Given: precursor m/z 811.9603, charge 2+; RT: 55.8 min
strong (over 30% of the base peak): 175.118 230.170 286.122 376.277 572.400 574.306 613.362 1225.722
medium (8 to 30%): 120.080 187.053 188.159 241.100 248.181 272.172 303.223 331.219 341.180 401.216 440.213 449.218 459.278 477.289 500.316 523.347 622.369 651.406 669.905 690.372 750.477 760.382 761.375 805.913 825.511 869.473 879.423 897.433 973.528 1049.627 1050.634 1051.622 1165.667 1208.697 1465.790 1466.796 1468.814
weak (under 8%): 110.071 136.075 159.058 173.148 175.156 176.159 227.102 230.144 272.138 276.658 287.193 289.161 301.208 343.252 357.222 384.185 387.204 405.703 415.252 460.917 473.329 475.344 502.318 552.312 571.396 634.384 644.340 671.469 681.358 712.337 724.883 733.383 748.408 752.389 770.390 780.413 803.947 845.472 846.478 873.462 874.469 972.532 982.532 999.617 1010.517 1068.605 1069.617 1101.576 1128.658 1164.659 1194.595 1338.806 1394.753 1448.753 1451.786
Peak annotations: y1 = 376.277, y2 = 523.347, y3 = 651.406, y4 = 750.477, y7 = 1049.627, y8 = 1164.659, b1 = 331.219, b2 = 459.278, b3 = 574.306, b5 = 760.382, b6 = 873.462, b7 = 972.532, y3-17 = 634.384, a1 = 303.223, immonium F = 120.080, whole tag = 230.170, b6 iso1 = 874.469, b7 iso1 = 973.528
Putative IDs:
  [TMT6plex]-TQN[Deamidated]GEIVQFK[TMT6plex]: near certain, 99%
Precursor mass error: -1.3 ppm; Observed mass: 1621.906 Da; Order taken from the database: G4-E5

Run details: The study's record names Homo sapiens and Mus musculus. Recorded for this sample: method: TMT isobaric labelling, high pH reversed-phase fractionation, nanoLC-MS/MS DDA; fraction: fraction 11. enzyme=trypsin. Fragmented by HCD.